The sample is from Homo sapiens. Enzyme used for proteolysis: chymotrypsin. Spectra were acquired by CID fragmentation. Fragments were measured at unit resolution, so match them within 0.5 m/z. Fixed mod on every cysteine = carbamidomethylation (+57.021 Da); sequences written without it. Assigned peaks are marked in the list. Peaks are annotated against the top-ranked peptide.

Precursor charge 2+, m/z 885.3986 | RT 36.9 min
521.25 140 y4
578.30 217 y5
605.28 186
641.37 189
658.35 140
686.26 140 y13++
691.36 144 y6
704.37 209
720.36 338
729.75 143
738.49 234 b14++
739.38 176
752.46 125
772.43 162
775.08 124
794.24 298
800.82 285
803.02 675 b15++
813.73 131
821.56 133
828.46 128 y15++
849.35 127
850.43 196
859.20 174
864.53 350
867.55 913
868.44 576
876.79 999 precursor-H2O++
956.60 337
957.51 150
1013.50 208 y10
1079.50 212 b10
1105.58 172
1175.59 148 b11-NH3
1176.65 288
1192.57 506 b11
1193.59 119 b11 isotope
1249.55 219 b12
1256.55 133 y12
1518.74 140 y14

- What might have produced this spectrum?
  NHFDKDHGGALGPEEF (confident, 99%)

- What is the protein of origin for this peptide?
  Alpha-actinin-4 (ACTN4, O43707), residues 775 to 790.

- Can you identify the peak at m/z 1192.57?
  That peak, m/z 1192.57, is b11: the first 11 residues (NHFDKDHGGAL), charge 1+.

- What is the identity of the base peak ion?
  m/z: 876.79 | Ion: precursor-H2O++ | Description: the whole peptide after loss of water

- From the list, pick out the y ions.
  y4, y5, y6, y10, y12, y13, y14 and y15.